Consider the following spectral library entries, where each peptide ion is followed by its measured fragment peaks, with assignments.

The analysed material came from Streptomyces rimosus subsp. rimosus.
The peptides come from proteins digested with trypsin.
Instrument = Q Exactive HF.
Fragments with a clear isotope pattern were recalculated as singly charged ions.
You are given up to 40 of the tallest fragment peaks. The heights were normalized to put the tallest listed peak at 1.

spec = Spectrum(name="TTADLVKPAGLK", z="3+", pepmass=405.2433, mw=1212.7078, mz=[84.05, 84.08, 86.10, 88.04, 110.07, 120.08, 129.10, 130.09, 133.06, 136.08, 145.10, 147.11, 157.10, 159.08, 169.13, 173.13, 175.11, 175.12, 187.11, 201.12, 203.10, 242.64, 288.12, 288.20, 300.16, 339.20, 347.20, 387.27, 456.29, 472.25, 485.31, 499.30, 569.38, 598.37, 613.40, 695.42, 712.48, 827.40, 940.59, 1011.62], intensity=[0.19, 0.40, 1.00, 0.12, 0.41, 0.21, 0.65, 0.47, 0.11, 0.28, 0.16, 0.25, 0.10, 0.09, 0.10, 0.09, 0.13, 0.28, 0.09, 0.13, 0.08, 0.08, 0.10, 0.10, 0.11, 0.08, 0.09, 0.10, 0.11, 0.17, 0.43, 0.11, 0.11, 0.09, 0.23, 0.16, 0.10, 0.11, 0.10, 0.12], ann=["", "immonium K-NH3", "immonium L/I", "immonium D", "", "", "y(1)-H2O", "y(1)-NH3", "", "", "", "y(1)", "", "", "", "", "a(2)", "", "", "", "b(2)", "", "int(TAD)", "", "int(ADL)", "int(PAGL)", "", "", "", "", "y(5)", "", "", "", "y(6)", "", "y(7)", "", "y(9)", "y(10)"])
Chance of being right: 99%

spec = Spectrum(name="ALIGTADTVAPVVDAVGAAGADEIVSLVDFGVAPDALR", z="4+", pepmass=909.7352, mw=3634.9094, mz=[359.24, 411.23, 458.22, 482.26, 553.30, 571.32, 642.36, 652.37, 656.32, 662.36, 685.32, 711.37, 725.38, 729.38, 741.43, 743.39, 780.43, 796.51, 798.45, 800.42, 824.45, 842.46, 864.45, 895.49, 913.50, 945.52, 953.50, 1010.56, 1060.55, 1091.61, 1109.62, 1159.61, 1208.69, 1272.70, 1359.73, 1361.72, 1394.76, 1458.80, 1493.83, 2157.17], intensity=[0.23, 0.68, 0.09, 0.32, 0.12, 0.78, 0.93, 0.09, 0.08, 0.12, 0.10, 0.09, 0.09, 0.09, 0.30, 0.14, 0.09, 0.11, 0.83, 0.10, 0.25, 0.30, 0.16, 0.35, 0.70, 0.56, 0.16, 0.17, 1.00, 0.09, 0.40, 0.75, 0.16, 0.21, 0.67, 0.09, 0.38, 0.48, 0.09, 0.40], ann=["y(3)", "int(PVVD)", "", "int(PVVDA)", "", "y(5)", "y(6)", "", "", "", "", "", "b(8)-H2O", "", "y(7)", "b(8)", "", "", "y(8)", "", "b(9)-H2O", "b(9)", "", "b(10)-H2O", "b(10)", "y(9)", "", "b(11)", "y(10)", "b(12)-H2O", "b(12)", "y(11)", "b(13)", "y(12)", "y(13)", "", "b(15)", "y(14)", "b(16)", ""])
Chance of being right: 99%

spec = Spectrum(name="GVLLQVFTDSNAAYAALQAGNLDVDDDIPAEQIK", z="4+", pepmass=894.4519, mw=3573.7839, mz=[270.18, 298.14, 306.15, 313.19, 346.09, 383.27, 388.26, 426.20, 445.16, 467.23, 471.22, 480.28, 511.32, 517.30, 539.28, 582.26, 585.26, 588.34, 610.40, 685.39, 757.47, 798.48, 913.50, 1028.53, 1135.62, 1143.56, 1161.55, 1174.61, 1192.64, 1242.63, 1245.65, 1260.63, 1299.67, 1305.73, 1316.69, 1357.65, 1479.74, 1550.80, 1787.01, 2098.10], intensity=[0.12, 0.05, 0.02, 0.02, 0.04, 0.05, 0.04, 0.12, 0.02, 0.04, 0.03, 0.03, 0.04, 0.04, 0.08, 0.03, 0.02, 0.06, 0.10, 1.00, 0.03, 0.08, 0.06, 0.08, 0.08, 0.19, 0.05, 0.02, 0.20, 0.06, 0.12, 0.04, 0.03, 0.06, 0.14, 0.08, 0.04, 0.04, 0.17, 0.04], ann=["b(3)", "int(PAE)", "int(AAY)", "int(ALQ)", "int(DDD)", "b(4)", "y(3)", "int(PAEQ)", "int(DVDD)", "", "", "", "b(5)", "y(4)", "int(PAEQI)", "", "", "y(5)", "b(6)", "y(6)", "b(7)", "y(7)", "y(8)", "y(9)", "", "y(10)", "", "b(11)", "", "y(11)", "b(12)", "", "b(13)-NH3", "", "b(13)", "y(12)", "b(14)", "b(15)", "", ""])
Chance of being right: 99%